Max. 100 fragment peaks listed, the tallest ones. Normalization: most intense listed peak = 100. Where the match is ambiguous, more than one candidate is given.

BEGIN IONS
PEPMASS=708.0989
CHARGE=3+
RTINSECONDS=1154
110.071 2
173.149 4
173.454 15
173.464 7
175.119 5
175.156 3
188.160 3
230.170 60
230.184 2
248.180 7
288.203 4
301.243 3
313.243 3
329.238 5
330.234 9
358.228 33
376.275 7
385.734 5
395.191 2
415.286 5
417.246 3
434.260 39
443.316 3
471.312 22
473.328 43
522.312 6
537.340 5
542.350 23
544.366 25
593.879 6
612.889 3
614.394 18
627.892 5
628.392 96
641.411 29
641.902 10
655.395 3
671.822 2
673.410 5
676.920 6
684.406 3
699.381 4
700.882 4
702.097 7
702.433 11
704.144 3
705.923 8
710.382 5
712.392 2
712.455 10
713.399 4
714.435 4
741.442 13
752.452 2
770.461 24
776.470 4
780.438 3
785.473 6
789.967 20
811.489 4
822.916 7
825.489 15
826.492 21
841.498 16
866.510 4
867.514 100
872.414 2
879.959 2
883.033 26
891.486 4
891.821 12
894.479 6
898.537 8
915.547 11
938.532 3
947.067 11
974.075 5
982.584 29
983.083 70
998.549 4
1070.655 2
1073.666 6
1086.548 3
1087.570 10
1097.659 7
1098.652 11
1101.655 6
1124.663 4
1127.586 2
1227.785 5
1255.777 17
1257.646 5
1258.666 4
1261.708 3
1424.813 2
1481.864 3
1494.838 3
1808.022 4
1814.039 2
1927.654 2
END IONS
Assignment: [+229.1629]-QLAVAEGK[+229.1629]PPEAPK[+229.1629]
Probability correct: 99%
Other candidates: none in contention
Modified residues: a TMT 6/10/11-plex tag on the N-terminus, a TMT 6/10/11-plex tag on K8 and a TMT 6/10/11-plex tag on K14
Elemental formula: C88[13C]12H167N20[15N]3O26
Bonds covered: 13 of 13
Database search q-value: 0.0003
Protein match: Methionine--tRNA ligase, cytoplasmic (MARS1, P56192)
Organism: Homo sapiens
Precursor neutral mass: 2121.275 Da
Order taken from the database: none
Assignments:
y1	376.28
y2	473.33
y3	544.37
y4	673.41
y5	770.46
y5++	385.73
y6	867.51
y6++	434.26
y7++	612.89
y9++	705.92
y10	1481.86
y10++	741.44
y12++	826.49
y13++	883.03
b1	358.23
b2	471.31
b3	542.35
b5	712.46
b6	841.50
b8	1255.78
b8++	628.39
b9++	676.92
b11++	789.97
b12++	825.49
y4-H2O	655.40
y5-H2O	752.45
a1	330.23
a2	443.32
a8	1227.79
precursor-H2O+++	702.10
internal-PPEA	395.19
internal-GK[+229.1629]	415.29
whole tag	230.17
precursor-H2O+++ M+1	702.43

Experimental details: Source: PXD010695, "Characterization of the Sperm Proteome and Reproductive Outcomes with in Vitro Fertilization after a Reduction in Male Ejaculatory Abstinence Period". Sample from Homo sapiens. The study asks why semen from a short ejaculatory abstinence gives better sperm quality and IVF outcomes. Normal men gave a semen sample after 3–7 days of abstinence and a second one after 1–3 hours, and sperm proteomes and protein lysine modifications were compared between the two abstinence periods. Sample details: material: sperm from semen; clinical group: normal. Digestion was done with trypsin. Tandem mass spectra were obtained on Orbitrap Fusion by means of HCD fragmentation.